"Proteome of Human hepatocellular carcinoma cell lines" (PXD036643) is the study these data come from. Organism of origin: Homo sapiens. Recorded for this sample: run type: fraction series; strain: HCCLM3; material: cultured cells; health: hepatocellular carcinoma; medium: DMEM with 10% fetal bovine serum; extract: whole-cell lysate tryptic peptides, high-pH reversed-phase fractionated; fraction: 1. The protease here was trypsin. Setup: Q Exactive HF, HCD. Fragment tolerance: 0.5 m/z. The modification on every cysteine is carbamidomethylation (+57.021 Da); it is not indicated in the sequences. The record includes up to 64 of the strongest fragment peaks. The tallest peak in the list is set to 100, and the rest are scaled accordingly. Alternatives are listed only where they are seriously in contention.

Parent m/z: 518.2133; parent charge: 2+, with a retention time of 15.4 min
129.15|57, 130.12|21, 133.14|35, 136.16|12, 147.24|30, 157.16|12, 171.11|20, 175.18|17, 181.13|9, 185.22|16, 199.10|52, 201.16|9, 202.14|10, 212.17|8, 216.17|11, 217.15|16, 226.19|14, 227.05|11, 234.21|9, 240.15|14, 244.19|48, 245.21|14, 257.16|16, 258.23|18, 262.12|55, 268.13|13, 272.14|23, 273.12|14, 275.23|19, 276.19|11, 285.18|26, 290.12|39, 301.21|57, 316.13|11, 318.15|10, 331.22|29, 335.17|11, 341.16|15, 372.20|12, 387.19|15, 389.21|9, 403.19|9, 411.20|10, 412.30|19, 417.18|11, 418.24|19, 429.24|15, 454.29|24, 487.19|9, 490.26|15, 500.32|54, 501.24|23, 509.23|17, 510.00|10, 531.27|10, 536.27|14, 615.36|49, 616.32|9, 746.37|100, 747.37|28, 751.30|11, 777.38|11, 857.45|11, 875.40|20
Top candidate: CEMDAQGPK
Conf.: 0.99
Formula: C40H66N12O16S2
Calculated monoisotopic mass: 1034.4161 Da
Bonds covered: 8 of 8
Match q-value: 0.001
Protein's organism: Homo sapiens
Neutral mass: 1034.412 Da
Cleavage: one end was not made by the enzyme
Fragment annotation: 147.24 y1; 244.19 y2; 301.21 y3; 429.24 y4; 500.32 y5; 615.36 y6; 746.37 y7; 875.40 y8; 290.12 b2; 536.27 b4; 129.15 y1-H2O; 226.19 y2-H2O; 857.45 y8-H2O; 272.14 b2-H2O; 403.19 b3-H2O; 133.14 a1; 262.12 a2; 509.23 precursor-H2O^2; 501.24 y5 isotope; 616.32 y6 isotope; 747.37 y7 isotope